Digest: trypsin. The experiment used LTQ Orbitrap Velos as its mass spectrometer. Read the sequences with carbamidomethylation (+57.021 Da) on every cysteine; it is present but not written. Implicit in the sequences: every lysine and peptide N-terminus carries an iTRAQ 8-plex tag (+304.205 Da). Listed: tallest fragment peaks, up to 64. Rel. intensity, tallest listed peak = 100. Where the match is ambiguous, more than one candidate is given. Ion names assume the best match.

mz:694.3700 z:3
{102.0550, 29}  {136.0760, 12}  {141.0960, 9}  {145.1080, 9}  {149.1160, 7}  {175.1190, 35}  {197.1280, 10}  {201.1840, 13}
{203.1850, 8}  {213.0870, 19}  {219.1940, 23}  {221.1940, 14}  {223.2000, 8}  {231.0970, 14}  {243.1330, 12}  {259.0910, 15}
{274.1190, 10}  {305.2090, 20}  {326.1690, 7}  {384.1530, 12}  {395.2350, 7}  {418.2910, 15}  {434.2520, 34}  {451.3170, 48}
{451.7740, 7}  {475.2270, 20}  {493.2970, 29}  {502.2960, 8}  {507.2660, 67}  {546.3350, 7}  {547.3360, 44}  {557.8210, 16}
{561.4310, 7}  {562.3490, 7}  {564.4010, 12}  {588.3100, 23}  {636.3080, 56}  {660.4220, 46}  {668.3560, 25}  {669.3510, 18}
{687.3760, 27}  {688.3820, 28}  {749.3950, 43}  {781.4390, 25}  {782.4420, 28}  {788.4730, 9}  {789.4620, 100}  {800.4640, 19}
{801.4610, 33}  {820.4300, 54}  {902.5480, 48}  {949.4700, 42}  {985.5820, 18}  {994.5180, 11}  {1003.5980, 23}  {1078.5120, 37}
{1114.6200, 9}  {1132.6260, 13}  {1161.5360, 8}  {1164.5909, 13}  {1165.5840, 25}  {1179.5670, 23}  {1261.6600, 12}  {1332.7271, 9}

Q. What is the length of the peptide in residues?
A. Number of residues: 15.

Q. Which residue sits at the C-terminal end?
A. Arginine, R.

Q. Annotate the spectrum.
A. imm. E (102.06); y1 (175.12); TE-H2O internal (213.09); TE internal (231.10); LE internal (243.13); EE internal (259.09); tag ion (305.21); b1 (434.25); y4 (507.27); b2 (547.34); y5 (636.31); b3 (660.42); precursor-H2O+++ (688.38); y6 (749.40); b4 (789.46); y7 (820.43); b5 (902.55); y8 (949.47); b6-H2O (985.58); b6 (1003.60); y9 (1078.51); b7-H2O (1114.62); b7 (1132.63); y10-H2O (1161.54); y10 (1179.57); b8 (1261.66); b9 (1332.73)

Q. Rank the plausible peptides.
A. ELLELTEEALEGFQR (99%)

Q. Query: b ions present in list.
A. b1, b2, b3, b4, b5, b6, b7, b8 and b9.

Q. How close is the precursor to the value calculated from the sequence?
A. Compared with the calculated m/z (694.3738), the error amounts to -5.4 ppm.

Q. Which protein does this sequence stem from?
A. Uncharacterized protein (PTTT1_LOCUS25482, A0A8J9TDS3), residues 230 to 244.